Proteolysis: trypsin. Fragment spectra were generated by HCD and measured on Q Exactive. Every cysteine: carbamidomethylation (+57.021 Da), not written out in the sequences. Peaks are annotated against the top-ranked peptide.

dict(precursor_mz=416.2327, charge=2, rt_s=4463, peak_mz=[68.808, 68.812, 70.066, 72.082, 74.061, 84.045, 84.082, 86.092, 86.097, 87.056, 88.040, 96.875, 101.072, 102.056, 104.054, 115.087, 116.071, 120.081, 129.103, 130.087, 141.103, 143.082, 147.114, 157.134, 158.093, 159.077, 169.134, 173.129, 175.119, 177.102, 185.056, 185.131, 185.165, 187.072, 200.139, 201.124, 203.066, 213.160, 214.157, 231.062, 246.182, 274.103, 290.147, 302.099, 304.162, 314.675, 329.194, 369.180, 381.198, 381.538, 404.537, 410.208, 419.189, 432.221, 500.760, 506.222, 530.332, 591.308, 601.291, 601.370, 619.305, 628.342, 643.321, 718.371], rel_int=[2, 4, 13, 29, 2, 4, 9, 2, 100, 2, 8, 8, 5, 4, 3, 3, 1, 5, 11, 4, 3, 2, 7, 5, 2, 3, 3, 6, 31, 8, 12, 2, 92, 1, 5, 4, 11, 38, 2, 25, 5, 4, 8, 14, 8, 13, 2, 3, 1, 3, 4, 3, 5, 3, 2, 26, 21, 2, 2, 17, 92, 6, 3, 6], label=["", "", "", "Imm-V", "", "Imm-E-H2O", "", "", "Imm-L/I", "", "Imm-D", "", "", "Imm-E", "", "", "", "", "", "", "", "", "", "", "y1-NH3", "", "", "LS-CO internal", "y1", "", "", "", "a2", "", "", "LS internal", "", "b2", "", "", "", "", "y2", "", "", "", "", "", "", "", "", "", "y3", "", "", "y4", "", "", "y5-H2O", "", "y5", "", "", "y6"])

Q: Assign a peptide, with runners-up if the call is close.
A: LVLSEDR - 0.99